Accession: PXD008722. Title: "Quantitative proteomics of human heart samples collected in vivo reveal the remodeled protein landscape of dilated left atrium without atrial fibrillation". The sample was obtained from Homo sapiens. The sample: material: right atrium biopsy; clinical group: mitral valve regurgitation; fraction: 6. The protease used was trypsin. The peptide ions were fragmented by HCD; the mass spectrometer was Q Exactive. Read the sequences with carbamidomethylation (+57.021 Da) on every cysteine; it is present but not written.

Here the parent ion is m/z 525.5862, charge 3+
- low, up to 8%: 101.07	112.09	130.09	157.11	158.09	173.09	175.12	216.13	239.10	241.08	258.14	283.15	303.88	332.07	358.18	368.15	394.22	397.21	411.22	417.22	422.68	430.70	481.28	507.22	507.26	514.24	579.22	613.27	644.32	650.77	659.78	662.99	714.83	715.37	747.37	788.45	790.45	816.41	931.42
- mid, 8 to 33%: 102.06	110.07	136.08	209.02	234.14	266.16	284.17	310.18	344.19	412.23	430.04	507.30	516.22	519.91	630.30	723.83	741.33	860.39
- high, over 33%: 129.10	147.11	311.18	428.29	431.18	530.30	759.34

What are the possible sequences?
KKEEEATEW(diox)QHK
Certainty: 0.90

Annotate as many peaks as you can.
[(101.07, "immonium Q"), (102.06, "immonium E"), (110.07, "immonium H"), (129.10, "b2^2"), (130.09, "y1-NH3"), (147.11, "y1"), (173.09, "AT internal"), (258.14, "b4^2"), (266.16, "y2-H2O"), (284.17, "y2"), (358.18, "b6^2"), (394.22, "y3-H2O"), (412.23, "y3"), (430.70, "y6^2"), (519.91, "precursor-NH3^3"), (613.27, "y4-NH3"), (630.30, "y4"), (644.32, "b5"), (650.77, "y10-H2O^2"), (659.78, "y10^2"), (714.83, "b11^2"), (715.37, "b6"), (723.83, "y11^2"), (741.33, "y5-H2O"), (759.34, "y5"), (816.41, "b7"), (860.39, "y6"), (931.42, "y7")]

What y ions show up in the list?
y1, y2, y3, y4, y5, y6, y7, y10 and y11.

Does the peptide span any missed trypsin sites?
Number missed: 2, directly after K1 and K2.

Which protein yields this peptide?
Radixin (RDX, P35241), residues 437 to 448.